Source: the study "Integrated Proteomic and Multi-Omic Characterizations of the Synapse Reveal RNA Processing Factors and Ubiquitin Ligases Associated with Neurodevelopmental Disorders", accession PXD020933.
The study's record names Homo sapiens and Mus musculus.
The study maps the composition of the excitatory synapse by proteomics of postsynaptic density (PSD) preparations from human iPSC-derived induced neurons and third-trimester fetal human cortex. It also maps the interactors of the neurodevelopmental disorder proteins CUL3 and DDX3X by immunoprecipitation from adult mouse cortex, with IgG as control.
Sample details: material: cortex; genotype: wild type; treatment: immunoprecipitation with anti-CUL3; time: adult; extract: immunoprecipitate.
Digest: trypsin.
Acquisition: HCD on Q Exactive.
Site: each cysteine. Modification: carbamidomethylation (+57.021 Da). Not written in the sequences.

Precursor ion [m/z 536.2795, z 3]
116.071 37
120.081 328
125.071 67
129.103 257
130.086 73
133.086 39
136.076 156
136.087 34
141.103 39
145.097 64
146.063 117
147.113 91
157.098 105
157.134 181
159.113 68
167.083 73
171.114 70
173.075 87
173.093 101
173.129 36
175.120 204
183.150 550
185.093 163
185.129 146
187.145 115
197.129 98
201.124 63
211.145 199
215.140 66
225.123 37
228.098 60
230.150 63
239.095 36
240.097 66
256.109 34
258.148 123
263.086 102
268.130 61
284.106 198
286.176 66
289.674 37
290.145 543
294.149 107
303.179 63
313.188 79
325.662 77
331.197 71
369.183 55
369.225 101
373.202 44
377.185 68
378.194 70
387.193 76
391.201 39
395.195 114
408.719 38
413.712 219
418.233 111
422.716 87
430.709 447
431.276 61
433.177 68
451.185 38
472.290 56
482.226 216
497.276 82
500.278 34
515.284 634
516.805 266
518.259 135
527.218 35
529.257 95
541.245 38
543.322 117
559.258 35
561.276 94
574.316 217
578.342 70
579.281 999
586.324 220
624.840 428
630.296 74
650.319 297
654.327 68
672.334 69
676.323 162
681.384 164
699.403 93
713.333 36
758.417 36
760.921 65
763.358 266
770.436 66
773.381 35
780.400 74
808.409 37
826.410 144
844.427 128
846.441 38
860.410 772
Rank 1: (+42.01)-MQKEITALAPSTM(+15.99)K [85%]
Chemical formula: C68H119N17O23S2
Precursor mass error: +3.8 ppm
Share of listed intensity explained: 43%
Backbone bonds with an ion: 10 of 13
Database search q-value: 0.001
Neutral mass: 1605.817 Da
What each peak is: 129.103 = y1-H2O; 130.086 = y1-NH3; 146.063 = a1; 147.113 = y1; 230.150 = y2-CH4SO; 258.148 = y5-CH4SO^2+; 284.106 = b2-H2O; 286.176 = internal ITA; 290.145 = y5^2+; 294.149 = y2; 325.662 = y6^2+; 331.197 = y3-CH4SO; 373.202 = y7-H2O^2+; 377.185 = y3-H2O; 378.194 = b6-H2O^2+; 387.193 = b6^2+; 395.195 = y3; 408.719 = y8-H2O^2+; 413.712 = b7-H2O^2+; 418.233 = y4-CH4SO; 422.716 = b7^2+; 433.177 = internal PSTM(+15.99); 482.226 = y4; 515.284 = y5-CH4SO; 541.245 = b4-H2O; 559.258 = b4; 561.276 = y5-H2O; 579.281 = y5; 586.324 = y6-CH4SO; 650.319 = y6; 654.327 = b5-H2O; 672.334 = b5; 699.403 = y7-CH4SO; 773.381 = b6; 826.410 = b7-H2O; 844.427 = b7